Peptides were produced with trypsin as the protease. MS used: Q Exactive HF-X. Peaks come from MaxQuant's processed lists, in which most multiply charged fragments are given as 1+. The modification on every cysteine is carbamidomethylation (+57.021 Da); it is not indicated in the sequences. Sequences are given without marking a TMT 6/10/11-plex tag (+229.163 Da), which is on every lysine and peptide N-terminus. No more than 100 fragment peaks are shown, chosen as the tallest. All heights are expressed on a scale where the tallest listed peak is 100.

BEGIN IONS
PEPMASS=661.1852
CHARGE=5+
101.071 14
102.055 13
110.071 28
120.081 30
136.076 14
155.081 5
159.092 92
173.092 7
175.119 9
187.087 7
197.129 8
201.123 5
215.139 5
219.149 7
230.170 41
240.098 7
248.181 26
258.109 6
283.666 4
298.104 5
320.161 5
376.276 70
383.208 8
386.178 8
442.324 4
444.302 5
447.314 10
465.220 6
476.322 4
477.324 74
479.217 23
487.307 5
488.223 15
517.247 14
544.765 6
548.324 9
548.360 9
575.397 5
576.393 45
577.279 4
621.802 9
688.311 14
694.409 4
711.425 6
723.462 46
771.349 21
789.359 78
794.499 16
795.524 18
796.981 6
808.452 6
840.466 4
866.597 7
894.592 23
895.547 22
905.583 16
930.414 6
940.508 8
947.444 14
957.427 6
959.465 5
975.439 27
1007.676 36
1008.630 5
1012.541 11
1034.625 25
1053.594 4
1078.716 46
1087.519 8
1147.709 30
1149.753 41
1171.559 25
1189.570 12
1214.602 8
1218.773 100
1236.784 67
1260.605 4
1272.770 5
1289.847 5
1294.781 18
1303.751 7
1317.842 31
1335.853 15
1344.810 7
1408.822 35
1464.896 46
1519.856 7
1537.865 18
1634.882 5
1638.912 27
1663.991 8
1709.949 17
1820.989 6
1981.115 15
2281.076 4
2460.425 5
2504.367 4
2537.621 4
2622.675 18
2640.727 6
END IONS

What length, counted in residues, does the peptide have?
The peptide is 22 residues long.

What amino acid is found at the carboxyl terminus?
Lysine, symbol K.

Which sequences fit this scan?
KAHVLAASVEQATENFLEKGDK (0.99)

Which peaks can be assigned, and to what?
101.071,imm Q
102.055,imm E
110.071,imm H
120.081,imm F
155.081,internal AT-H2O
173.092,internal AT
230.170,cleaved tag
240.098,internal EQ-H2O
258.109,internal EQ
376.276,y1+
487.307,internal EK
548.324,y3+
795.524,b3+
796.981,b11++
866.597,a4+
894.592,b4+
905.583,y4+
1007.676,b5+
1034.625,y5+
1078.716,b6+
1147.709,y6+
1149.753,b7+
1218.773,b8-H2O+
1236.784,b8+
1294.781,y7+
1317.842,b9-H2O+
1335.853,b9+
1408.822,y8+
1464.896,b10+
1519.856,y9-H2O+
1537.865,y9+
1638.912,y10+
1663.991,b12+
1709.949,y11+
1820.989,y12-NH3+

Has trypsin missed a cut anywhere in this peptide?
Cleavage did not occur after K1 and K19; the total is 2.

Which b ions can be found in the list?
b3, b4, b5, b6, b7, b8, b9, b10, b11 and b12.

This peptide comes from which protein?
Catenin alpha-1 (CTNNA1, P35221), residues 57 to 78.